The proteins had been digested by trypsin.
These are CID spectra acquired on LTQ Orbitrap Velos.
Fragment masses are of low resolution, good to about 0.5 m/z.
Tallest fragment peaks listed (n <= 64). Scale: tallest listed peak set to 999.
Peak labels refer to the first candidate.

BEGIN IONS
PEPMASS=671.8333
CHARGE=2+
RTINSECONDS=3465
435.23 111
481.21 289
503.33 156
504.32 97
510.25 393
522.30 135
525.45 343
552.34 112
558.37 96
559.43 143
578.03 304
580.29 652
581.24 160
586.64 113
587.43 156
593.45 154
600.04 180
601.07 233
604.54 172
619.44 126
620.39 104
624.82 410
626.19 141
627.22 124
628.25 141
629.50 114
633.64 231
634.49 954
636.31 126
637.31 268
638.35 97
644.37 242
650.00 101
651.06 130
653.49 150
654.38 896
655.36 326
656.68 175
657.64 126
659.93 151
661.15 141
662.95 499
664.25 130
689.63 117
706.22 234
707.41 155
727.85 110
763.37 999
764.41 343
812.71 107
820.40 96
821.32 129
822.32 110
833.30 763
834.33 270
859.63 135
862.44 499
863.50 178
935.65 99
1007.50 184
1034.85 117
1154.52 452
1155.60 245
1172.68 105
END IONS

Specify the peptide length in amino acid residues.
A total of 12 residues.

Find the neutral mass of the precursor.
Evaluating 2 × (m/z − 1.00728) gives 1341.652 Da.

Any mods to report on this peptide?
Yes, record propionamide on C9.

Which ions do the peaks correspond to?
763.37 y7, 833.30 b8, 580.29 b5, 662.95 p-H2O^2, 862.44 y8, 1154.52 b10, 510.25 y4, 764.41 y7 13C, 481.21 b4, 834.33 b8 13C, 637.31 b6, 1155.60 b10 13C, 1007.50 b9, 863.50 y8 13C, 581.24 b5 13C, 552.34 a5, 638.35 b6 13C

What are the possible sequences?
FGFEVGPVC[+71.0371]FLG (very likely)

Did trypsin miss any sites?
It has none.

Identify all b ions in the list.
b4, b5, b6, b8, b9 and b10.

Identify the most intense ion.
The signal at m/z 763.37 is annotated y7: the last 7 residues (GPVCFLG), charge 1+.

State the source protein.
Collagen alpha-1(XI) chain (COL11A1, P12107), residues 1795 to 1806.